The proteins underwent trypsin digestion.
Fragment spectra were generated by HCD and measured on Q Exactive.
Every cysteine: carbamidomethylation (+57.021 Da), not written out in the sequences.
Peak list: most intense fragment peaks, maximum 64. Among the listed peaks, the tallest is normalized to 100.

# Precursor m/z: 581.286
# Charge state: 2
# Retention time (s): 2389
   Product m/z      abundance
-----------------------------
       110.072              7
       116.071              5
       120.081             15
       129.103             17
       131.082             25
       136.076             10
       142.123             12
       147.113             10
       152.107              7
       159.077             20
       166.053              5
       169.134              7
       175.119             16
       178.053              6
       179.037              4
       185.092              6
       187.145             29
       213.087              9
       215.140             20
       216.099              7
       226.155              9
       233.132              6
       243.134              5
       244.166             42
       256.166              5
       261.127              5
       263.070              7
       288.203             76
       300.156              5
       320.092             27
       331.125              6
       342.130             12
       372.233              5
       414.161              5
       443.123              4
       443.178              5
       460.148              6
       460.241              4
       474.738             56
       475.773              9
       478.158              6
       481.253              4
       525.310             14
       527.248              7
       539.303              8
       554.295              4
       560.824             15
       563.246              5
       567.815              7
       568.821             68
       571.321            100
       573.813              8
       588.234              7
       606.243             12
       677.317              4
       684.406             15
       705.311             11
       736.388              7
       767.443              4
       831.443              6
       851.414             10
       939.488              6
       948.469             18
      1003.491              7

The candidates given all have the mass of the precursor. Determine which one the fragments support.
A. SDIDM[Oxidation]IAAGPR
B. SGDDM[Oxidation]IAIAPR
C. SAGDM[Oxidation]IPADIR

SAGDM[Oxidation]IPADIR, choice C. Per candidate, the matched b and y ions number 1 for A, 1 for B and 10 for C.

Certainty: 99%
Matched peaks: 131.082 [a2], 159.077 [b2], 175.119 [y1], 216.099 [b3], 288.203 [y2], 300.156 [ADI internal], 320.092 [GDM[Oxidation] internal], 331.125 [b4], 414.161 [b5-CH4SO], 460.148 [b5-H2O], 478.158 [b5], 527.248 [b6-CH4SO], 554.295 [y5-NH3], 571.321 [y5], 684.406 [y6], 767.443 [y7-CH4SO], 831.443 [y7], 939.488 [y9-CH4SO], 1003.491 [y9]